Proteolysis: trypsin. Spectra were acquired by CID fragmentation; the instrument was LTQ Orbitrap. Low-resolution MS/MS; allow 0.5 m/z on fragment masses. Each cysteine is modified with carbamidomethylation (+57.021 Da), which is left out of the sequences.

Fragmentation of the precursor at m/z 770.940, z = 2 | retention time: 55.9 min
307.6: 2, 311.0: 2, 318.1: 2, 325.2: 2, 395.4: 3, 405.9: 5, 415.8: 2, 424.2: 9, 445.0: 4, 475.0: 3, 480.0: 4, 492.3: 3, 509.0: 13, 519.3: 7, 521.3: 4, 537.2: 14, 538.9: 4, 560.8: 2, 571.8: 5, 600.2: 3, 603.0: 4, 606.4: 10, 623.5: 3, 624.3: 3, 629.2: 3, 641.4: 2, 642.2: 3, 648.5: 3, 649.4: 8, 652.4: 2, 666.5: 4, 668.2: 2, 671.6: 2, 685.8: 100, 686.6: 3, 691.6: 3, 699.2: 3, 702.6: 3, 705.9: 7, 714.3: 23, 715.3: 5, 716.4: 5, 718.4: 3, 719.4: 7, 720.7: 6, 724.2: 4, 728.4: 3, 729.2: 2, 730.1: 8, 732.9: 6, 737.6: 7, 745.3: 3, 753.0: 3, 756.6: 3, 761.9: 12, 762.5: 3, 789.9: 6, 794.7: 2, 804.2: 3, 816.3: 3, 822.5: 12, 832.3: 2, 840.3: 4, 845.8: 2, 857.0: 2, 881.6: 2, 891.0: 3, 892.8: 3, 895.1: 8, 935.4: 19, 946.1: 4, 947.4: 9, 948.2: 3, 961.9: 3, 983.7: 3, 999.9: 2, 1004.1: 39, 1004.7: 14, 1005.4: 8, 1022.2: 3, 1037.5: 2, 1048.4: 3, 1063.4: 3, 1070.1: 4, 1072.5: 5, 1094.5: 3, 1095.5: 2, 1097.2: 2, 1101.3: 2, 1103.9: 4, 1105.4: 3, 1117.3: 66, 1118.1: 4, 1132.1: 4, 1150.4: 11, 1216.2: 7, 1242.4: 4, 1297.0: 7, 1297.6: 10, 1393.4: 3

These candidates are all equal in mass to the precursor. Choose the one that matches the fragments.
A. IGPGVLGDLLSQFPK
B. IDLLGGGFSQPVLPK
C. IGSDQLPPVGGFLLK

A, IGPGVLGDLLSQFPK.

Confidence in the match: 99%
Identified fragments: 325.2 b4 | 424.2 b5 | 537.2 b6 | 606.4 y5 | 685.8 y13^2+ | 714.3 y14^2+ | 761.9 parent-18^2+ | 822.5 b9 | 832.3 y7 | 935.4 b10 | 947.4 y8 | 948.2 y8 13C | 1004.1 y9 | 1117.3 y10 | 1150.4 b12 | 1297.6 b13